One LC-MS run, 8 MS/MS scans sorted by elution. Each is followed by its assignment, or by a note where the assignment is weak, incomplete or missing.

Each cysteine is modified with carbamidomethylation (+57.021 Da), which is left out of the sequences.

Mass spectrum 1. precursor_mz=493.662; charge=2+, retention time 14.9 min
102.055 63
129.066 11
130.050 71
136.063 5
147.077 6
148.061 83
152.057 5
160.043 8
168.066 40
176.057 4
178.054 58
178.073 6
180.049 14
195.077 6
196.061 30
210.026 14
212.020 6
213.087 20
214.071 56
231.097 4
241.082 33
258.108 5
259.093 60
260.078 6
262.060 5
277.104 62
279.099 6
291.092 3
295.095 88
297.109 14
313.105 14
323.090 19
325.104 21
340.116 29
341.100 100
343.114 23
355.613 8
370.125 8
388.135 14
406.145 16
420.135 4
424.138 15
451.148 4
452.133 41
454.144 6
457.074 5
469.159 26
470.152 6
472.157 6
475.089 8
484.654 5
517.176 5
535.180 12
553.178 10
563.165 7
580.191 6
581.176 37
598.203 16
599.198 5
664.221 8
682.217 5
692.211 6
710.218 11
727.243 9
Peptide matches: not identified
Observed mass: 985.309 Da

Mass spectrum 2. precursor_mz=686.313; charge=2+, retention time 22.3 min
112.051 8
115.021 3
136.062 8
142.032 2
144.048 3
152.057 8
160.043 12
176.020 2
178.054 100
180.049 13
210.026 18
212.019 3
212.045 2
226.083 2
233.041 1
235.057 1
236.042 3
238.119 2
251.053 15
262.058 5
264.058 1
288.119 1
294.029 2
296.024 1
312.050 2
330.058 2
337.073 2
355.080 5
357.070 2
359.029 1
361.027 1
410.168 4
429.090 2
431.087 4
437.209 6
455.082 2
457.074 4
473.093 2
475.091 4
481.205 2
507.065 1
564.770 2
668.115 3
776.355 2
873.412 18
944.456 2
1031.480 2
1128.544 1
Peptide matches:
* (+42.01)-SNPSAPPPYEDR: 90%
Chemical formula: C59H86N16O22; Monoisotopic mass: 1370.6103 Da; Matched intensity: 14%; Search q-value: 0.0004; Protein's organism: Homo sapiens; Observed mass: 1370.611 Da; Order not fixed by the main ion series: S1-N2, P7-R12
Assignments:
112.051 8 ?
115.021 3 ?
136.062 8 ?
142.032 2 ?
144.048 3 ?
152.057 8 ?
160.043 12 ?
176.020 2 ?
178.054 100 ?
180.049 13 ?
210.026 18 ?
212.019 3 ?
212.045 2 ?
226.083 2 b2-H2O
233.041 1 ?
235.057 1 ?
236.042 3 ?
238.119 2 ?
251.053 15 ?
262.058 5 ?
264.058 1 ?
288.119 1 ?
294.029 2 ?
296.024 1 ?
312.050 2 ?
330.058 2 ?
337.073 2 ?
355.080 5 ?
357.070 2 ?
359.029 1 ?
361.027 1 ?
410.168 4 b4-H2O
429.090 2 ?
431.087 4 ?
437.209 6 y7^2
455.082 2 ?
457.074 4 ?
473.093 2 ?
475.091 4 ?
481.205 2 b5-H2O
507.065 1 ?
564.770 2 y10^2
668.115 3 ?
776.355 2 y6
873.412 18 y7
944.456 2 y8
1031.480 2 y9
1128.544 1 y10

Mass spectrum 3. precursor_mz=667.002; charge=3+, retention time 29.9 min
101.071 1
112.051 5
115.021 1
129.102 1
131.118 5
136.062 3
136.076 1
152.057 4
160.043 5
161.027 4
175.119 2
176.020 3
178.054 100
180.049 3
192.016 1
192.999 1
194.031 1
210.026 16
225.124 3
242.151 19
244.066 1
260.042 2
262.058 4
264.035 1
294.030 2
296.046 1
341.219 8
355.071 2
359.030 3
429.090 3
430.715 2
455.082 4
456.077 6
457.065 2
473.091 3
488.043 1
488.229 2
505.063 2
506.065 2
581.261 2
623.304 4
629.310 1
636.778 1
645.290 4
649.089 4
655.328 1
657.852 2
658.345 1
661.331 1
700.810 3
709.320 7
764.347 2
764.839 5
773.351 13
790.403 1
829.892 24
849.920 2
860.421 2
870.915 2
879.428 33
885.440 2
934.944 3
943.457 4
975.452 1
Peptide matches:
* IQVLQQQADDAEERAER: 99%
Chemical formula: C81H135N27O32; Monoisotopic mass: 1997.9766 Da; Matched intensity: 41%; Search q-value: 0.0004; Observed mass: 1997.984 Da; Order not fixed by the main ion series: A8-D9, A11-E16
Assignments:
101.071 1 immonium Q
112.051 5 ?
115.021 1 ?
129.102 1 ?
131.118 5 ?
136.062 3 ?
136.076 1 ?
152.057 4 ?
160.043 5 ?
161.027 4 ?
175.119 2 y1
176.020 3 ?
178.054 100 ?
180.049 3 ?
192.016 1 ?
192.999 1 ?
194.031 1 ?
210.026 16 ?
225.124 3 b2-NH3
242.151 19 b2
244.066 1 ?
260.042 2 ?
262.058 4 ?
264.035 1 ?
294.030 2 ?
296.046 1 ?
341.219 8 b3
355.071 2 ?
359.030 3 ?
429.090 3 ?
430.715 2 y7^2
455.082 4 ?
456.077 6 ?
457.065 2 ?
473.091 3 ?
488.043 1 ?
488.229 2 y8^2
505.063 2 ?
506.065 2 ?
581.261 2 y10^2
623.304 4 ?
629.310 1 y16^3
636.778 1 y11-NH3^2
645.290 4 y11^2
649.089 4 ?
655.328 1 ?
657.852 2 ?
658.345 1 ?
661.331 1 prec-NH3^3
700.810 3 y12-NH3^2
709.320 7 y12^2
764.347 2 y13-H2O^2
764.839 5 y13-NH3^2
773.351 13 y13^2
790.403 1 ?
829.892 24 y14^2
849.920 2 ?
860.421 2 y7
870.915 2 y15-NH3^2
879.428 33 y15^2
885.440 2 ?
934.944 3 y16-NH3^2
943.457 4 y16^2
975.452 1 y8

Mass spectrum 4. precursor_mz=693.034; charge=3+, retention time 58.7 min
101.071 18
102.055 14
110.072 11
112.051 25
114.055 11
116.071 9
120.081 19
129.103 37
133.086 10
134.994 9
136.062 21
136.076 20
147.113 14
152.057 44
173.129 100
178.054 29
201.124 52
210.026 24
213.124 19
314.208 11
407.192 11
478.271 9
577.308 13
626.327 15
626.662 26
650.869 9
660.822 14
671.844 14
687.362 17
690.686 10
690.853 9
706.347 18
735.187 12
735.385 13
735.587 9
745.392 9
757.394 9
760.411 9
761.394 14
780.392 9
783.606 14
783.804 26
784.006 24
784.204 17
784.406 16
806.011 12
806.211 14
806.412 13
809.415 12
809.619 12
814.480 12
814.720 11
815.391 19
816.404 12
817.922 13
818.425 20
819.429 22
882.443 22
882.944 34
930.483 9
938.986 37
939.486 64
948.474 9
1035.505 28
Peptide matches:
* SLLEDKEKVSELEAVMEK: 99%
Chemical formula: C89H153N21O33S; Monoisotopic mass: 2076.0660 Da; Matched intensity: 48%; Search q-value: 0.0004; Protein's organism: Homo sapiens; Observed mass: 2076.080 Da; Order not fixed by the main ion series: S1-L2, K6-V9, A14-E17
Assignments:
101.071 18 ?
102.055 14 immonium E
110.072 11 ?
112.051 25 ?
114.055 11 ?
116.071 9 ?
120.081 19 ?
129.103 37 y1-H2O
133.086 10 ?
134.994 9 ?
136.062 21 ?
136.076 20 ?
147.113 14 y1
152.057 44 ?
173.129 100 a2
178.054 29 ?
201.124 52 b2
210.026 24 ?
213.124 19 ?
314.208 11 b3
407.192 11 ?
478.271 9 ?
577.308 13 y5
626.327 15 y16^3
626.662 26 y16^3 13C
650.869 9 ?
660.822 14 ?
671.844 14 ?
687.362 17 prec-NH3^3
690.686 10 ?
690.853 9 ?
706.347 18 y6
735.187 12 ?
735.385 13 ?
735.587 9 ?
745.392 9 ?
757.394 9 ?
760.411 9 y13^2
761.394 14 ?
780.392 9 ?
783.606 14 ?
783.804 26 ?
784.006 24 ?
784.204 17 ?
784.406 16 ?
806.011 12 ?
806.211 14 ?
806.412 13 ?
809.415 12 y14-NH3^2
809.619 12 ?
814.480 12 ?
814.720 11 ?
815.391 19 ?
816.404 12 ?
817.922 13 y14^2
818.425 20 y14^2 13C
819.429 22 y7
882.443 22 y15^2
882.944 34 y15^2 13C
930.483 9 ?
938.986 37 y16^2
939.486 64 y16^2 13C
948.474 9 y8
1035.505 28 y9

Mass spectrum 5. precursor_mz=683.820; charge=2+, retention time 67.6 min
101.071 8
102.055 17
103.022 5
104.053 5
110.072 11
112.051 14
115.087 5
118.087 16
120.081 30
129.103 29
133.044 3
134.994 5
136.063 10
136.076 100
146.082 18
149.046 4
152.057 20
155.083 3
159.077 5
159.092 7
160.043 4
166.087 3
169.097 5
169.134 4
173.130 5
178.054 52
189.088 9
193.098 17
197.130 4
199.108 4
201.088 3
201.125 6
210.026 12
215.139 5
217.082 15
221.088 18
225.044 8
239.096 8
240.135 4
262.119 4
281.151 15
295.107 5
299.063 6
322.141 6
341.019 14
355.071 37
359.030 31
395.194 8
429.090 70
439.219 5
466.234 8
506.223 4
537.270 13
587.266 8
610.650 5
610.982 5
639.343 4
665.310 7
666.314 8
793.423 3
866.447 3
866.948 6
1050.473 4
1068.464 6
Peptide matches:
* SEFNSYSLTGYV: 90%
Chemical formula: C62H87N13O22; Monoisotopic mass: 1365.6089 Da; Matched intensity: 29%; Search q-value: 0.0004; Protein's organism: Homo sapiens; Observed mass: 1365.625 Da; Order not fixed by the main ion series: S1-E2, F3-Y6, S7-L8, T9-G10
Assignments:
101.071 8 ?
102.055 17 immonium E
103.022 5 ?
104.053 5 ?
110.072 11 ?
112.051 14 ?
115.087 5 ?
118.087 16 y1
120.081 30 immonium F
129.103 29 ?
133.044 3 ?
134.994 5 ?
136.063 10 ?
136.076 100 immonium Y
146.082 18 ?
149.046 4 ?
152.057 20 ?
155.083 3 ?
159.077 5 ?
159.092 7 ?
160.043 4 ?
166.087 3 ?
169.097 5 ?
169.134 4 ?
173.130 5 ?
178.054 52 ?
189.088 9 a2
193.098 17 ?
197.130 4 ?
199.108 4 ?
201.088 3 ?
201.125 6 ?
210.026 12 ?
215.139 5 ?
217.082 15 b2
221.088 18 ?
225.044 8 ?
239.096 8 ?
240.135 4 ?
262.119 4 ?
281.151 15 y2
295.107 5 ?
299.063 6 ?
322.141 6 internal TGY
341.019 14 ?
355.071 37 ?
359.030 31 ?
395.194 8 ?
429.090 70 ?
439.219 5 y4
466.234 8 ?
506.223 4 ?
537.270 13 ?
587.266 8 ?
610.650 5 ?
610.982 5 ?
639.343 4 y6
665.310 7 ?
666.314 8 ?
793.423 3 ?
866.447 3 ?
866.948 6 ?
1050.473 4 ?
1068.464 6 b10-H2O

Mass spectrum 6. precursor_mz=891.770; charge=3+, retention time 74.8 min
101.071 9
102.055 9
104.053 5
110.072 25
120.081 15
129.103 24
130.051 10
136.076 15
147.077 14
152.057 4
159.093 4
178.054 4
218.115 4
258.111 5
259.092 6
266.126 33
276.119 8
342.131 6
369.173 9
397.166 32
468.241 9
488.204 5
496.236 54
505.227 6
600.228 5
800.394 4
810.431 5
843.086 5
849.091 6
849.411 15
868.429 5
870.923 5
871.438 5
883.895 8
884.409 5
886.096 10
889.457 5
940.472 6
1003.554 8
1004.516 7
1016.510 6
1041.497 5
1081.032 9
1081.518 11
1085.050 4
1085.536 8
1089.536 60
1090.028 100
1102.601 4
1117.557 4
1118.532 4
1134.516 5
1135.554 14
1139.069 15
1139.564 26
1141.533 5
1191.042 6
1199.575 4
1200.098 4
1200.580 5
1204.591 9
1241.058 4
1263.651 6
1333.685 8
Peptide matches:
* AGHMVPSDQGDMALKMMRLVTQQE: 90%
Chemical formula: C110H185N33O36S4; Monoisotopic mass: 2672.2543 Da; Matched intensity: 53%; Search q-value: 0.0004; Protein's organism: Homo sapiens; Observed mass: 2672.288 Da; Order not fixed by the main ion series: A1-H3, P6-L14, M17-V20, T21-Q22, Q23-E24
Assignments:
101.071 9 a2
102.055 9 immonium E
104.053 5 immonium M
110.072 25 immonium H
120.081 15 ?
129.103 24 ?
130.051 10 y1-H2O
136.076 15 ?
147.077 14 ?
152.057 4 ?
159.093 4 ?
178.054 4 ?
218.115 4 ?
258.111 5 y2-H2O
259.092 6 y2-NH3
266.126 33 b3
276.119 8 y2
342.131 6 ?
369.173 9 a4
397.166 32 b4
468.241 9 a5
488.204 5 y4-NH3
496.236 54 b5
505.227 6 y4
600.228 5 internal PSDQGD
800.394 4 ?
810.431 5 ?
843.086 5 ?
849.091 6 ?
849.411 15 ?
868.429 5 ?
870.923 5 ?
871.438 5 ?
883.895 8 ?
884.409 5 ?
886.096 10 prec-NH3^3
889.457 5 ?
940.472 6 ?
1003.554 8 ?
1004.516 7 y8
1016.510 6 ?
1041.497 5 ?
1081.032 9 ?
1081.518 11 ?
1085.050 4 ?
1085.536 8 ?
1089.536 60 y19^2
1090.028 100 ?
1102.601 4 ?
1117.557 4 y9-H2O
1118.532 4 y9-NH3
1134.516 5 ?
1135.554 14 y9
1139.069 15 y20^2
1139.564 26 y20^2 13C
1141.533 5 ?
1191.042 6 b22-NH3^2
1199.575 4 b22^2
1200.098 4 ?
1200.580 5 ?
1204.591 9 y21^2
1241.058 4 ?
1263.651 6 y10
1333.685 8 ?

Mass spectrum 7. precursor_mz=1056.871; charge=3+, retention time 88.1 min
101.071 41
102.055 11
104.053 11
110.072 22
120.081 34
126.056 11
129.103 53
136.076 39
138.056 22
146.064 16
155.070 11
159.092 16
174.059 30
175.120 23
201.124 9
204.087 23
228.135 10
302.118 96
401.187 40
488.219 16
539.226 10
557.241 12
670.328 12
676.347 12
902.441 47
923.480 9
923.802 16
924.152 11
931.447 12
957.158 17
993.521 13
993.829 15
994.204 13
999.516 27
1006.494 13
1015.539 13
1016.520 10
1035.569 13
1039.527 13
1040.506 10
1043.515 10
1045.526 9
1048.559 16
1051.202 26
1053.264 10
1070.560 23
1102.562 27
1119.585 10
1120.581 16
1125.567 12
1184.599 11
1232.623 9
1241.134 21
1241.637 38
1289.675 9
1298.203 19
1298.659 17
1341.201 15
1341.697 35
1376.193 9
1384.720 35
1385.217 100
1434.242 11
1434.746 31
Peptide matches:
* (+42.01)-MQVSSLNEVKIYSLSCGKSLPEWLSDR: 90%
Chemical formula: C138H222N36O45S2; Monoisotopic mass: 3167.5631 Da; Matched intensity: 62%; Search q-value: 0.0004; Protein's organism: Homo sapiens; Observed mass: 3167.591 Da; Order not fixed by the main ion series: S5-L6, N7-E8, V9-Y12, S13-K18, P21-E22, W23-D26
Assignments:
101.071 41 immonium Q
102.055 11 immonium E
104.053 11 immonium M
110.072 22 ?
120.081 34 ?
126.056 11 ?
129.103 53 ?
136.076 39 immonium Y
138.056 22 ?
146.064 16 a1
155.070 11 ?
159.092 16 immonium W
174.059 30 b1
175.120 23 y1
201.124 9 internal SL
204.087 23 ?
228.135 10 internal QV
302.118 96 b2
401.187 40 b3
488.219 16 b4
539.226 10 ?
557.241 12 b5-H2O
670.328 12 b6-H2O
676.347 12 y5
902.441 47 y7
923.480 9 y24^3
923.802 16 ?
924.152 11 ?
931.447 12 ?
957.158 17 ?
993.521 13 ?
993.829 15 ?
994.204 13 ?
999.516 27 ?
1006.494 13 ?
1015.539 13 y8
1016.520 10 ?
1035.569 13 ?
1039.527 13 ?
1040.506 10 ?
1043.515 10 ?
1045.526 9 ?
1048.559 16 ?
1051.202 26 prec-NH3^3
1053.264 10 ?
1070.560 23 ?
1102.562 27 y9
1119.585 10 y19^2
1120.581 16 ?
1125.567 12 b20-NH3^2
1184.599 11 ?
1232.623 9 y21-NH3^2
1241.134 21 y21^2
1241.637 38 y21^2 13C
1289.675 9 ?
1298.203 19 ?
1298.659 17 ?
1341.201 15 y23^2
1341.697 35 y23^2 13C
1376.193 9 y24-NH3^2
1384.720 35 y24^2
1385.217 100 y24^2 13C
1434.242 11 y25^2
1434.746 31 b12

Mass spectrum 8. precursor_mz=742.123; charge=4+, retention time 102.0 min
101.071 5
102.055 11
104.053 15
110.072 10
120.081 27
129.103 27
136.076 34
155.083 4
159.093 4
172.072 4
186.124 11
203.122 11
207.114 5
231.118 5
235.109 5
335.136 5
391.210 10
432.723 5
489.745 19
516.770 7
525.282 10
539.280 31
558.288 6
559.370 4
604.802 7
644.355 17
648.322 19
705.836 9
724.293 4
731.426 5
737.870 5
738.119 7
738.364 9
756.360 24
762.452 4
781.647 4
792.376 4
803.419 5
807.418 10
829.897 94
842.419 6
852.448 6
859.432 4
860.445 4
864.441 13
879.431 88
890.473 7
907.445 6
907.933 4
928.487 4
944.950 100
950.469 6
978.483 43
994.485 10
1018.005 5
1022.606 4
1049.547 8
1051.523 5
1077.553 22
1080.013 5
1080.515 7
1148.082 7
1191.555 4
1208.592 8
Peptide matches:
* AYRPGVYGNVMVFTDWIYRQMRADG: 99%
Chemical formula: C134H197N37O36S2; Monoisotopic mass: 2964.4163 Da; Matched intensity: 75%; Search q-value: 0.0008; Protein's organism: Homo sapiens; Observed mass: 2964.463 Da; Order not fixed by the main ion series: A1-Y2, P4-V6, W16-G25
Assignments:
101.071 5 immonium Q
102.055 11 ?
104.053 15 immonium M
110.072 10 ?
120.081 27 immonium F
129.103 27 ?
136.076 34 immonium Y
155.083 4 internal PG
159.093 4 immonium W
172.072 4 internal GN
186.124 11 ?
203.122 11 internal VM-CO
207.114 5 a2
231.118 5 internal VM
235.109 5 b2
335.136 5 internal YGN
391.210 10 b3
432.723 5 b8^2
489.745 19 b9^2
516.770 7 ?
525.282 10 ?
539.280 31 b10^2
558.288 6 ?
559.370 4 ?
604.802 7 b11^2
644.355 17 b6
648.322 19 y10^2
705.836 9 y11^2
724.293 4 ?
731.426 5 ?
737.870 5 ?
738.119 7 ?
738.364 9 ?
756.360 24 y12^2
762.452 4 ?
781.647 4 ?
792.376 4 ?
803.419 5 ?
807.418 10 b7
829.897 94 y13^2
842.419 6 ?
852.448 6 ?
859.432 4 ?
860.445 4 ?
864.441 13 b8
879.431 88 y14^2
890.473 7 ?
907.445 6 ?
907.933 4 ?
928.487 4 ?
944.950 100 y15^2
950.469 6 ?
978.483 43 b9
994.485 10 y16^2
1018.005 5 ?
1022.606 4 ?
1049.547 8 ?
1051.523 5 ?
1077.553 22 b10
1080.013 5 y18^2
1080.515 7 y18^2 13C
1148.082 7 ?
1191.555 4 ?
1208.592 8 b11

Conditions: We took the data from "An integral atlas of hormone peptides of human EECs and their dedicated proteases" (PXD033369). Origin (species): Homo sapiens. Experimental condition: genotype: PCSK2 knockout. Protein cleavage by trypsin. Source instrument: Orbitrap Exploris 480.